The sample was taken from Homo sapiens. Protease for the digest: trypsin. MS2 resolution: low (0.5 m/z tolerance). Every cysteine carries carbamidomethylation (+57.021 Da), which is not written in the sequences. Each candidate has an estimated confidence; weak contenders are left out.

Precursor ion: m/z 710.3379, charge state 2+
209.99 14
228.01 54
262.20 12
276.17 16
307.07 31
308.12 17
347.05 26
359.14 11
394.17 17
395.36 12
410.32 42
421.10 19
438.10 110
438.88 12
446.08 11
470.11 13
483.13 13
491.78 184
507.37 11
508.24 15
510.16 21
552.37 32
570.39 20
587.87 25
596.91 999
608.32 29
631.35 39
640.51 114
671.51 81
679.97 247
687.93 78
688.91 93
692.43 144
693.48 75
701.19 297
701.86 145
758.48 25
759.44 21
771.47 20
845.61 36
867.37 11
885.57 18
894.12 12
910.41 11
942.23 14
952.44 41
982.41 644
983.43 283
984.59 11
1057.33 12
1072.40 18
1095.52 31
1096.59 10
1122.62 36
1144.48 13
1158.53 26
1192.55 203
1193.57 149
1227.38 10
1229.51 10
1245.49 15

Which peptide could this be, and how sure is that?
(+26)-NSPLPNCTYATR
Assignment confidence: 85%

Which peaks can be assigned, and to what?
228.01 (b2); 276.17 (y2); 307.07 (b3-18); 347.05 (y3); 410.32 (a4); 438.10 (b4); 491.78 (y8^2); 510.16 (y4); 587.87 (y10-18^2); 596.91 (y10^2); 640.51 (y11^2); 701.19 (precursor-18^2); 910.41 (b8); 982.41 (y8); 983.43 (y8 13C); 1095.52 (y9); 1096.59 (y9 13C); 1144.48 (b10); 1192.55 (y10); 1193.57 (y10 13C); 1245.49 (b11)

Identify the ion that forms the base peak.
That peak, m/z 596.91, is y10^2: the last 10 residues (PLPNCTYATR), charge 2+.